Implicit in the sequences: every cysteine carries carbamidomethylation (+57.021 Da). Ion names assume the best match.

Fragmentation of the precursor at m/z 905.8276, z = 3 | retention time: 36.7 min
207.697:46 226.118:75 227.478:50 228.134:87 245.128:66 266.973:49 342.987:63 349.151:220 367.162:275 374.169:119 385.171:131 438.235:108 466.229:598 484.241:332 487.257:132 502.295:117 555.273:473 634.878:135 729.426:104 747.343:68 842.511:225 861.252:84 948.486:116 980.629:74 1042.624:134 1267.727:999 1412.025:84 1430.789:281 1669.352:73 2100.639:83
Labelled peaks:
ion	m/z
y4	502.30
y6 +NL	729.43
y7 +I	842.51
y9 +SL	1042.62
y11 +PQ	1267.73
y12 +Y	1430.79
b2 +QV	228.13
b4-NH3	385.17
b5-NH3	484.24
b6-NH3	555.27
internal PQ	226.12
internal PF	245.13
internal PFE	374.17
internal PFEL	487.26
Possible peptides:
* QVSSVALNPFELYPQSLINLNIQK [90%]
PTMs: none | Molecular formula: C124H199N31O37 | Calculated monoisotopic mass: 2714.4643 Da | Matched intensity: 61% | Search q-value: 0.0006 | Protein's organism: Helicobacter pylori | Order taken from the database: Q1-V2, S3-L12, P14-Q15, S16-L17, N19-L20, N21-K24

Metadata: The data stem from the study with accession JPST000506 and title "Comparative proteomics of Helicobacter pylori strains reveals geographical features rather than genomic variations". Experimental condition: organism: Helicobacter pylori. Digestion protease: trypsin.